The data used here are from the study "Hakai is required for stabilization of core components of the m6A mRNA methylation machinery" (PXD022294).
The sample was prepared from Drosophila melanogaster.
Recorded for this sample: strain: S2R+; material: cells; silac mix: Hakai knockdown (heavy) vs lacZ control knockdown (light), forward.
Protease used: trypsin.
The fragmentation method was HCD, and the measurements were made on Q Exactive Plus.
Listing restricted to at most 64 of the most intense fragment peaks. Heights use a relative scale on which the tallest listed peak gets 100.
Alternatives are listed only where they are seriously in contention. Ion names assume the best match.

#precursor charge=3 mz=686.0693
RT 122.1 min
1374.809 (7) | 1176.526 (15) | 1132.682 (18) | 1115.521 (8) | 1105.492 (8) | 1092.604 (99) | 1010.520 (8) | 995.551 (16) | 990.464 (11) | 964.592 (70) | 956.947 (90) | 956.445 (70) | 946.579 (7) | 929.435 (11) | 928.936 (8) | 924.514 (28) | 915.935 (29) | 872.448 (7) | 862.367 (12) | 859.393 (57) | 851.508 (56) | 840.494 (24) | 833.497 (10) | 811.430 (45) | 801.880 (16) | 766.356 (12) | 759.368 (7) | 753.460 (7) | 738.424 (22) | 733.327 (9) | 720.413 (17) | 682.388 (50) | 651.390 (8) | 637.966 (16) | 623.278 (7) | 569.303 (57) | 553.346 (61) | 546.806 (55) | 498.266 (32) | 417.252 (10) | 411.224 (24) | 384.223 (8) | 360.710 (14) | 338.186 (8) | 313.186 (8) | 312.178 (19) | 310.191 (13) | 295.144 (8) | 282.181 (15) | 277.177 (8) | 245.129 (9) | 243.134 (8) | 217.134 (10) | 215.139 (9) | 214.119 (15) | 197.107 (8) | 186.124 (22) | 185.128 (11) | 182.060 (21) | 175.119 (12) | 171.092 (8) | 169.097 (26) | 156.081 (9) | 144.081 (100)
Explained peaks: {"y1 +R(+10.01)": 185.128, "y2 +Q": 313.186, "y3 +A": 384.223, "y4 +N": 498.266, "y5 +A": 569.303, "y6 +L": 682.388, "y7 +E": 811.430, "y8 +L": 924.514, "y9 +A": 995.551, "y10 +P": 1092.604, "y10^2+": 546.806, "b6": 651.390, "b7 +S": 738.424, "b8 +I": 851.508, "b9 +I": 964.592, "b11 +PA": 1132.682, "b13 +LE": 1374.809, "b7-18": 720.413, "b7-18^2+": 360.710, "b8-18": 833.497, "b8-18^2+": 417.252, "b9-18": 946.579, "PA internal": 169.097, "LE-28 internal": 215.139, "LE internal": 243.134, "IPA internal": 282.181, "PALE internal": 411.224}
Ranked matches:
1. K(+8.01)ISSVQSIIPALELANAQR(+10.01) 0.99
Modified residues: a heavy SILAC label on K1 and a heavy SILAC label on R19 | Matched intensity: 49% | Cleavages seen: 13 of 18 | Precursor neutral mass: 2055.186 Da | Stretches of unproven order: K1-Q6